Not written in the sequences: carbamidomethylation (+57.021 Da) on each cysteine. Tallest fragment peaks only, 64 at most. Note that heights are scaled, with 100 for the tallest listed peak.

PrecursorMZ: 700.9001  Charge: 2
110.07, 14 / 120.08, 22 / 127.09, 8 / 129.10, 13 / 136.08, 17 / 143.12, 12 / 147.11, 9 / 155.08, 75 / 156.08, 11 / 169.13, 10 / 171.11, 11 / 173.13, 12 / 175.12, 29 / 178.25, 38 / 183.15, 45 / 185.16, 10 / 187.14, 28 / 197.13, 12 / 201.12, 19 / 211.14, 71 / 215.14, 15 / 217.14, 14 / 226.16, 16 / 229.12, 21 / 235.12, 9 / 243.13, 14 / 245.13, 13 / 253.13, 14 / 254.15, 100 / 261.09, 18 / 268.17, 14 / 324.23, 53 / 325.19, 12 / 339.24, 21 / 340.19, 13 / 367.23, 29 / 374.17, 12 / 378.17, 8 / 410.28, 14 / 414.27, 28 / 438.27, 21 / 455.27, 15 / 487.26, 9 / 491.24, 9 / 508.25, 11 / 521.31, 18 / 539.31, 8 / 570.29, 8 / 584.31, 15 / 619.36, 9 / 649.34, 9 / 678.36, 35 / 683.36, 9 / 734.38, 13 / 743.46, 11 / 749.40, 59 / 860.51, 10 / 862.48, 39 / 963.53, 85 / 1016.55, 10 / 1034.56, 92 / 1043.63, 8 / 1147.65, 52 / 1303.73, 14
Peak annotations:
  175.12 y1
  508.25 y4
  678.36 y6
  749.40 y7
  862.48 y8
  963.53 y9
  1034.56 y10
  1147.65 y11
  1303.73 y13
  155.08 b2
  254.15 b3
  367.23 b4
  438.27 b5
  1016.55 y10-H2O
  521.31 b6-H2O
  127.09 a2
  226.16 a3
  339.24 a4
  410.28 a5
  143.12 internal GI-CO
  171.11 internal GI
  187.14 internal TI-CO
  197.13 internal TI-H2O
  215.14 internal TI
  120.08 imm(F)
Proposed sequence: PGVLATIAGIFGER
Confidence: 99%
Modified residues: none
Calculated monoisotopic mass: 1399.7823 Da
Precursor mass error: +2.4 ppm
Explained intensity: 56%
Backbone bonds with an ion: 10 of 13
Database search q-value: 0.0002
Measured neutral mass: 1399.786 Da
Residues whose order the peaks leave open: G9-I10, F11-E13

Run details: Organism(s): Moorella thermoacetica ATCC 39073. Recorded for this sample: strain: ATCC 39073. Protease used: trypsin. Fragmentation was carried out by HCD, with Orbitrap Fusion Lumos as the instrument.